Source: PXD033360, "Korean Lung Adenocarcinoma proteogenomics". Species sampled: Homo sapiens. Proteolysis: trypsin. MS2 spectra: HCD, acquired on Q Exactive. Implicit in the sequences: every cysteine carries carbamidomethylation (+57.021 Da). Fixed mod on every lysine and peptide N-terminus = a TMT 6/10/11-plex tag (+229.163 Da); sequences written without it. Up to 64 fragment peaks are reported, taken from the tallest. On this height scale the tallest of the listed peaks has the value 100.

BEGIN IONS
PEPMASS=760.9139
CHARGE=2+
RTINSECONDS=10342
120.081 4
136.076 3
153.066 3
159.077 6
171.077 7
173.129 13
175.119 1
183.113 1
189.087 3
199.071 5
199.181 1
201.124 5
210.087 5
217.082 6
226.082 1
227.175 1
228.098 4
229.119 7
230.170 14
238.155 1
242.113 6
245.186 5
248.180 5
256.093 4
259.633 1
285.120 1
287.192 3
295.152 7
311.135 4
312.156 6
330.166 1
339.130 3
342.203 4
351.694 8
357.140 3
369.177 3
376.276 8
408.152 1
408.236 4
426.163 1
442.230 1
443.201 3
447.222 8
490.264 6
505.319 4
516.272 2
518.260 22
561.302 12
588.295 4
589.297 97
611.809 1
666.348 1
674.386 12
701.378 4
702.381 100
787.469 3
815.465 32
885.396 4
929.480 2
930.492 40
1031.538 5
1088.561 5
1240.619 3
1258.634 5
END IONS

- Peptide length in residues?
  The peptide has 13 residues.

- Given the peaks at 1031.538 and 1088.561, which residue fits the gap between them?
  The gap is 57.023, which matches glycine (G), residue mass 57.021.

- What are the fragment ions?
  159.077 int TG | 171.077 int TS-H2O | 173.129 int SL-CO | 183.113 int SL-H2O | 189.087 int TS | 199.071 int DT-H2O | 201.124 int SL | 217.082 int DT | 227.175 y2-H2O | 229.119 int LD | 230.170 whole tag | 245.186 y2 | 287.192 b1 | 312.156 int LDT-H2O | 330.166 int LDT | 342.203 int ILD | 447.222 b2 | 490.264 a3 | 518.260 b3 | 561.302 a4 | 589.297 b4 | 674.386 a5 | 702.381 b5 | 787.469 a6 | 815.465 b6 | 930.492 b7 | 1031.538 b8 | 1088.561 b9 | 1258.634 b11-H2O

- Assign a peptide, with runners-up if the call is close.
  GCAAILDTGTSLI
ID confidence: 0.99